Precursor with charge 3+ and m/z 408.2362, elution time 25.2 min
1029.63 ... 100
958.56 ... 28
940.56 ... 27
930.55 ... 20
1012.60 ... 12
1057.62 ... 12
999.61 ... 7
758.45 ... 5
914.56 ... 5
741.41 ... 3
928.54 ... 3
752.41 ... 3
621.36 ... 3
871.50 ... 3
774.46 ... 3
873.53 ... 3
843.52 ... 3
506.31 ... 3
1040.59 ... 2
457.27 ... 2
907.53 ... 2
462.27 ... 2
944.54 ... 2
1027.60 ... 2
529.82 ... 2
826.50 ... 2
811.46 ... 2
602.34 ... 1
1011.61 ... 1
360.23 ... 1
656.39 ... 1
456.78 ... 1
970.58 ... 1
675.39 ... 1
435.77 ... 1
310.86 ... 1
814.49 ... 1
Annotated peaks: 1029.63 -> a(9); 958.56 -> b(8); 940.56 -> b(8)-H2O; 930.55 -> a(8); 1057.62 -> b(9); 758.45 -> b(6); 741.41 -> b(6)-NH3; 752.41 -> y(6); 621.36 -> y(5); 871.50 -> b(7); 843.52 -> a(7); 1040.59 -> b(9)-NH3; 602.34 -> b(5)
Suggested sequence: RVSKMRLSVF
Estimated confidence: almost certain
Mods: none; Matched intensity: 78%; Bond coverage: 6 of 9; Species: Homo sapiens; Measured neutral mass: 1221.687 Da

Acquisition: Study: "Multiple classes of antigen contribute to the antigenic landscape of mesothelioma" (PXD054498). Derived from Homo sapiens. Experimental condition: material: pleural effusion cells; clinical group: epithelioid malignant pleural mesothelioma; extract: HLA class I peptides (W6/32 immunoprecipitation). The peptides were measured without protease digestion. The instrument in this experiment was Bruker Daltonics timsTOF series.